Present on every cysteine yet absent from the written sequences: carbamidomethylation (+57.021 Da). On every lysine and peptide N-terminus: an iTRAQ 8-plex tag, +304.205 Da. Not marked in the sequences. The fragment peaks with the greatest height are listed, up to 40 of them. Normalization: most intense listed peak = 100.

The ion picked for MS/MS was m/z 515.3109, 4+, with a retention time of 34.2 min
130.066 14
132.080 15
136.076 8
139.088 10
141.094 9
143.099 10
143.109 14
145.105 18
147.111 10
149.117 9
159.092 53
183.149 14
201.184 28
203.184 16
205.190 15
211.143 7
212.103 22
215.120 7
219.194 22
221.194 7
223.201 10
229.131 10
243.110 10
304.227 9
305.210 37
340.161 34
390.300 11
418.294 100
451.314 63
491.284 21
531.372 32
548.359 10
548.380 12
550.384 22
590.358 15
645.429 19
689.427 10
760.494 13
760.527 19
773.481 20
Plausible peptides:
1. LLNQPNQWPLVK [near certain]
PTMs: only the fixed ones
Calculated monoisotopic mass: 2057.2247 Da
Bond coverage: 7 of 11
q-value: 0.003
From protein: Junction plakoglobin (JUP, A0ABI8A071)
Location: 535-546
Species: Felis catus
Neutral mass: 2057.214 Da
Order taken from the database: P5-W8, P9-L10
Explained peaks:
159.092  imm. W
183.149  int. PL-CO
211.143  int. PL
212.103  int. PN
305.210  cleaved tag
340.161  int. NQP
390.300  a1
418.294  b1
451.314  y1
531.372  b2
550.384  y2
645.429  b3
760.527  y4
773.481  b4

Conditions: Taxonomy: Felis catus. Protease used: trypsin. Which instrument? TripleTOF 5600.